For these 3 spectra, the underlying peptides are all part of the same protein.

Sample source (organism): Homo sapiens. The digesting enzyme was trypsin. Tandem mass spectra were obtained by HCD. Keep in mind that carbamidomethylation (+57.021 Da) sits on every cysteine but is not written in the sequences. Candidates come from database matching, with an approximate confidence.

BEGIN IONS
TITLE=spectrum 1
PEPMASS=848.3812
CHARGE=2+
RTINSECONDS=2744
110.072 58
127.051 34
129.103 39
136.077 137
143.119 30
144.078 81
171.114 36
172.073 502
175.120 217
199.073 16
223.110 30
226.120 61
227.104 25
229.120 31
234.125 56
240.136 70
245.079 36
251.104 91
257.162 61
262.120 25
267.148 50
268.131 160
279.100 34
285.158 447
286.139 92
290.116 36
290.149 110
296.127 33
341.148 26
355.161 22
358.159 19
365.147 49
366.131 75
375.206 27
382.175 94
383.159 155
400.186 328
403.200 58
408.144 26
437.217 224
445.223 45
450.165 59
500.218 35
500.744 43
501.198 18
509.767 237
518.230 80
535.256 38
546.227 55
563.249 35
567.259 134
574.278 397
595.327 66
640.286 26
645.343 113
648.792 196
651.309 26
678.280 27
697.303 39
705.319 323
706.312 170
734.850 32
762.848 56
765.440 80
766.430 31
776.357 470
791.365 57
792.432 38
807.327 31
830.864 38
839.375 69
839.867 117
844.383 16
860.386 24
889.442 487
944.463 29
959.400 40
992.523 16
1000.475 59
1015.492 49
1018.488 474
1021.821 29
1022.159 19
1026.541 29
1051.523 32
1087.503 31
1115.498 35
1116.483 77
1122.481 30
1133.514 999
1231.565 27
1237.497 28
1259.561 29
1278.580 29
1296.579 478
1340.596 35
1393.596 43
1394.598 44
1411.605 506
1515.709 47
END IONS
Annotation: 175.120 -> y1 +R | 290.149 -> y2 +D | 437.217 -> y3 +F | 574.278 -> y4 +H | 705.319 -> y5 +M | 776.357 -> y6 +A | 889.442 -> y7 +L | 445.223 -> y7(2+) | 1018.488 -> y8 +E | 1133.514 -> y9 +N[+0.9840] | 567.259 -> y9(2+) | 1296.579 -> y10 +Y | 648.792 -> y10(2+) | 1411.605 -> y11 +D | 706.312 -> y11(2+) | 762.848 -> y12(2+) +L | 791.365 -> y13(2+) +G | 172.073 -> b2 +NG | 285.158 -> b3 +L | 400.186 -> b4 +D | 563.249 -> b5 +Y | 678.280 -> b6 +N[+0.9840] | 807.327 -> b7 +E | 1122.481 -> b10 +LAM | 1000.475 -> y8-18 | 500.744 -> y8-18(2+) | 1115.498 -> y9-18 | 1116.483 -> y9-17 | 640.286 -> y10-17(2+) | 1393.596 -> y11-18 | 697.303 -> y11-18(2+) | 267.148 -> b3-18 | 268.131 -> b3-17 | 382.175 -> b4-18 | 383.159 -> b4-17 | 546.227 -> b5-17 | 144.078 -> a2 | 257.162 -> a3 | 535.256 -> a5 | 839.375 -> p-18(2+) | 839.867 -> p-17(2+) | 143.119 -> internal GL-28 | 171.114 -> internal GL | 229.120 -> internal LD | 245.079 -> internal N[+0.9840]E | 251.104 -> internal DY-28 | 279.100 -> internal DY | 408.144 -> internal YN[+0.9840]E | 110.072 -> immonium H | 136.077 -> immonium Y | 1394.598 -> y11-18 isotope
Shortlist:
1) NGLDYN[+0.9840]ELAMHFDR (confidence 0.99)

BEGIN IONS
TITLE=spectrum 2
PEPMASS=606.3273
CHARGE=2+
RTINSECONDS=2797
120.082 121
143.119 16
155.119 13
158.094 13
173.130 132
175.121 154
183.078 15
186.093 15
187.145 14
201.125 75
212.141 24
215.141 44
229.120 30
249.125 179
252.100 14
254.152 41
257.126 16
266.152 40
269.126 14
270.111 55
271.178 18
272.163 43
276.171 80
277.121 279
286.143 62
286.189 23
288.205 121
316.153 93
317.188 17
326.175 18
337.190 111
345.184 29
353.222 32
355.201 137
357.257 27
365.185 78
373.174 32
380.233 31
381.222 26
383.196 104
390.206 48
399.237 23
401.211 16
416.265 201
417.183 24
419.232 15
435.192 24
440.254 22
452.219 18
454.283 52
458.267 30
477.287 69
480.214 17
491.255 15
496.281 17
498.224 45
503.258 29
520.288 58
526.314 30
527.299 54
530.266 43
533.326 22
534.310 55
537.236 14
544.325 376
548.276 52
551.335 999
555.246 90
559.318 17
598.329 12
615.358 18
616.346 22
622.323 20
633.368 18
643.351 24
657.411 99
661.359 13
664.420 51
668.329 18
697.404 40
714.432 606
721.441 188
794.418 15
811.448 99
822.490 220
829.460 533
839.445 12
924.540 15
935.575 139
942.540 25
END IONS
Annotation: 175.121 -> y1 +R | 288.205 -> y2 +L | 416.265 -> y3 +Q | 544.325 -> y4 +Q | 657.411 -> y5 +L | 714.432 -> y6 +G | 829.460 -> y7 +D | 942.540 -> y8 +L | 183.078 -> b2 +[-17.0265]-QA | 270.111 -> b3 +S | 383.196 -> b4 +L | 498.224 -> b5 +D | 555.246 -> b6 +G | 668.329 -> b7 +L | 158.094 -> y1-17 | 271.178 -> y2-17 | 399.237 -> y3-17 | 526.314 -> y4-18 | 527.299 -> y4-17 | 697.404 -> y6-17 | 811.448 -> y7-18 | 924.540 -> y8-18 | 252.100 -> b3-18 | 365.185 -> b4-18 | 480.214 -> b5-18 | 537.236 -> b6-18 | 355.201 -> a4 | 173.130 -> internal SL-28 | 201.125 -> internal SL | 229.120 -> internal LD | 254.152 -> internal ASL-18 | 257.126 -> internal QQ | 272.163 -> internal ASL | 286.143 -> internal LDG | 316.153 -> internal SLD | 373.174 -> internal SLDG
Shortlist:
1) [-17.0265]-QASLDGLQQLR (confidence 0.99)

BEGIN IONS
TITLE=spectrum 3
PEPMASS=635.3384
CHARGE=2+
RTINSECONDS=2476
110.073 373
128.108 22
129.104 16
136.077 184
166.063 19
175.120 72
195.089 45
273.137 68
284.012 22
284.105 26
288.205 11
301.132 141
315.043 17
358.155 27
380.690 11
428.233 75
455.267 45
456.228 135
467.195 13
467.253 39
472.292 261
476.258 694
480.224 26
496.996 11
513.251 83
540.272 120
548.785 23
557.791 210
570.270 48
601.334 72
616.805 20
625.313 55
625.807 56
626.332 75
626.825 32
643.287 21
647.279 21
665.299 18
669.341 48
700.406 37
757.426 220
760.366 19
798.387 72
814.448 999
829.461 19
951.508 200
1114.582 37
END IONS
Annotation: 175.120 -> y1 +R | 288.205 -> y2 +L | 472.292 -> y4 +PS | 601.334 -> y5 +E | 700.406 -> y6 +V | 757.426 -> y7 +G | 814.448 -> y8 +G | 951.508 -> y9 +H | 476.258 -> y9(2+) | 1114.582 -> y10 +Y | 557.791 -> y10(2+) | 456.228 -> b3 +[+42.0106]-IYH | 513.251 -> b4 +G | 570.270 -> b5 +G | 669.341 -> b6 +V | 798.387 -> b7 +E | 455.267 -> y4-17 | 467.253 -> y9-18(2+) | 548.785 -> y10-18(2+) | 128.108 -> a1 | 428.233 -> a3 | 626.332 -> p-18(2+) | 626.825 -> p-17(2+) | 195.089 -> internal HG | 273.137 -> internal YH-28 | 301.132 -> internal YH | 358.155 -> internal YHG | 110.073 -> immonium H | 136.077 -> immonium Y
Shortlist:
1) [+42.0106]-IYHGGVEPSLR (confidence 0.99)

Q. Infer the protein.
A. TBC1 domain family member 25 (TBC1D25, Q3MII6).

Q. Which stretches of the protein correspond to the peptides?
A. IYHGGVEPSLR (224-234), QASLDGLQQLR (504-514), NGLDYNELAMHFDR (636-649).

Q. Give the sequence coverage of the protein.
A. The sequence coverage is 36 of 688 residues, equal to 5%.